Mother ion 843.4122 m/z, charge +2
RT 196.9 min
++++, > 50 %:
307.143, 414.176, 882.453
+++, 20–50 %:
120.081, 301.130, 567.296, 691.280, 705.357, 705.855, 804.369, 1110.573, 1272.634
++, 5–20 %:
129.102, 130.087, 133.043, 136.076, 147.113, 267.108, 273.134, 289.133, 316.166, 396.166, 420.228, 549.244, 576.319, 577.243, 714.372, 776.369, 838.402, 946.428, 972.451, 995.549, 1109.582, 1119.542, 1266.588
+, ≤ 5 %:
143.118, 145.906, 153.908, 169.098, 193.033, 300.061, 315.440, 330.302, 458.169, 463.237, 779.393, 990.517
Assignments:
- 147.11: y1 +K
- 307.14: y2 +C[+57.0215]
- 420.23: y3 +L
- 567.30: y4 +F
- 714.37: y5 +F
- 882.45: y7 +PA
- 995.55: y8 +I
- 1109.58: y9 +N
- 1272.63: y10 +Y
- 705.36: y11 2+ +H
- 414.18: b3 +FEH
- 577.24: b4 +Y
- 691.28: b5 +N
- 804.37: b6 +I
- 972.45: b8 +PA
- 1119.54: b9 +F
- 1266.59: b10 +F
- 129.10: y1-H2O
- 130.09: y1-NH3
- 289.13: y2-H2O
- 396.17: b3-H2O
- 549.24: a4
- 776.37: a6
- 169.10: int PA
- 267.11: int EH
- 273.13: int HY-CO
- 301.13: int HY
- 316.17: int PAF
- 463.24: int PAFF
- 576.32: int PAFFL
- 120.08: Imm-F
- 133.04: Imm-C(cam)
- 136.08: Imm-Y
- 705.86: y11 2+ 13C
Peptide: FEHYNIPAFFLC[+57.0215]K, probability 99%
PTMs: carbamidomethylation on C12; Molecular formula: C82H112N18O19S; Precursor error: +1.6 ppm; Neutral mass: 1684.810 Da; Order not shown by the fragments: F1-E2, P7-A8

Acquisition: Sample from Homo sapiens. For these spectra the fragmentation method was HCD.